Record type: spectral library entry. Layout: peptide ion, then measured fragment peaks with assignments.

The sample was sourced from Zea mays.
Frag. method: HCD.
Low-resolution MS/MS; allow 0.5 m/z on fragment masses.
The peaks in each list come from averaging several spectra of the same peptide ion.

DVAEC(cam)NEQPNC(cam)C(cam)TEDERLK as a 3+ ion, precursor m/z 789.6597
```text
129.28: 17
133.81: 12
136.04: 7
142.11: 8
147.19: 7 = y1
173.12: 11
187.15: 100 = a2
201.12: 13
215.11: 45 = b2
244.10: 11
258.13: 12 = a3
272.14: 7
286.12: 18 = b3
372.16: 11
386.22: 11
404.17: 16
416.31: 11 = y3
515.18: 13
516.27: 7
532.24: 10
545.42: 26 = y4
546.52: 10 = y4+i
574.40: 7
604.30: 7
646.06: 7
660.48: 11 = y5
693.53: 8
694.43: 9
702.65: 17
703.58: 10
704.50: 8
711.59: 83 = y11(2+)
712.45: 17
725.66: 11
726.47: 7
733.19: 8
742.11: 7
766.77: 33
767.62: 15
772.48: 22 = y6-17
776.29: 7
781.23: 7
805.47: 18
806.48: 11
831.16: 15
840.24: 7 = y13(2+)
888.61: 7
890.51: 12 = y7
897.09: 24 = y14(2+)
958.67: 7
959.59: 10
968.28: 10
977.14: 39 = y15(2+)
978.03: 12
1032.67: 13 = y16-18(2+) or y8-18
1041.64: 16 = y16(2+)
1050.63: 12 = y8
1077.19: 32 = y17(2+)
1078.04: 11
1210.63: 10 = y9
1404.76: 9
1421.69: 56 = y11
1422.70: 37 = y11+i
1423.68: 17
```
Conf.: very strong

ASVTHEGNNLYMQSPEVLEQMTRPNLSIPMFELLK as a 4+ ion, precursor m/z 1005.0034
```text
136.04: 25 = imm(Y)
199.18: 7
227.16: 14
260.19: 12 = y2
326.22: 9
347.23: 7
455.85: 10 = b9(2+)
498.38: 15
503.53: 8
505.27: 11
512.51: 14 = b10(2+)
580.09: 7
585.51: 6
594.07: 10 = b11(2+)
618.41: 10
625.42: 6 = b6
766.70: 6
779.70: 6 = y13(2+)
796.56: 8 = b8
829.44: 13 = y21(3+)
830.28: 10
877.60: 34 = y7
878.57: 15 = y7+i
879.60: 6
895.65: 11 = y15(2+)
910.53: 25 = b9
911.57: 12 = b9+i
959.76: 17 = y16(2+)
995.59: 7 = a10
1023.67: 54 = b10
1024.67: 46
1025.55: 6
1080.96: 31 = y18(2+)
1081.95: 15
1084.65: 6
1113.88: 6
1130.40: 19 = y19(2+)
1131.28: 8
1158.60: 5 = a11
1170.67: 6
1186.61: 40 = b11
1187.62: 16 = b11+i
1195.02: 8 = y20(2+)
1243.57: 100 = y21(2+)
1244.41: 52
1245.39: 8
1287.05: 40 = y22(2+)
1287.91: 23
1317.67: 14 = b12
1318.69: 8 = b12+i
1342.50: 16
1343.25: 6
1351.08: 15 = y23(2+)
1351.96: 9
1401.83: 8 = y12
1416.64: 16 = y24(2+)
1417.54: 14
1445.76: 6 = b13
1498.55: 9
1515.82: 6 = b14-17
1532.83: 7 = b14
1533.77: 5 = b14+i
1608.95: 12
1609.94: 8
```
Conf.: very strong

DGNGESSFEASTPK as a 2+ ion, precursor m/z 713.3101
```text
129.25: 30 = y1-18
130.22: 9
135.93: 8
145.12: 8 = a2
147.13: 17 = y1
172.10: 14
173.11: 23 = b2
175.08: 10
207.14: 9
226.19: 13 = y2-18
235.14: 26
236.12: 14
244.22: 62 = y2
245.27: 9
257.05: 13
269.07: 10 = b3-18
277.20: 8
287.18: 11 = b3
301.16: 10
313.22: 10
326.23: 10 = b4-18
327.21: 8
341.22: 11
344.20: 17 = b4
345.27: 23 = y3
347.21: 10
348.26: 14
371.23: 7
379.23: 10
392.17: 19
393.20: 7
410.13: 9
420.22: 8
428.18: 19
432.31: 18 = y4
438.22: 12
453.31: 9
454.31: 18
455.23: 12
456.28: 14 = b5-17
477.33: 8 = y9(2+)
494.40: 31
495.34: 61
503.38: 29 = y5
504.32: 13 = y5+i
522.25: 9
539.42: 15
567.41: 25
614.42: 8 = y6-18
632.43: 24 = y6
656.42: 10
695.54: 15
704.58: 15 = parent-18(2+)
779.52: 33 = y7
780.55: 11 = y7+i
866.57: 41 = y8
867.51: 11 = y8+i
917.63: 10
953.55: 100 = y9
954.51: 35 = y9+i
1082.58: 18 = y10
1083.65: 8 = y10+i
1139.63: 38 = y11
1140.65: 13 = y11+i
```
Conf.: very strong

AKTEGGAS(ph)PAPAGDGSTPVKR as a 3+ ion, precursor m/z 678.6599
```text
482.30: 6 = y4-17
499.41: 77 = y4
600.43: 15 = y5
615.34: 8 = b7
684.40: 50 = b8-98
685.38: 13 = b8-98+i
687.48: 15 = y6
726.48: 10 = y7-18
744.50: 68 = y7
745.47: 25 = y7+i
809.55: 12
852.49: 73 = b10-98
853.44: 27 = b10-98+i
870.49: 25
898.53: 13 = y9-18
916.56: 85 = y9
917.57: 35 = y9+i
950.42: 22 = b10
951.52: 9 = b10+i
969.60: 11 = y10-18
987.58: 57 = y10
988.58: 21 = y10+i
1048.63: 6
1066.64: 17 = y11-18
1067.61: 16
1084.64: 100 = y11
1085.63: 47 = y11+i
```
Conf.: strong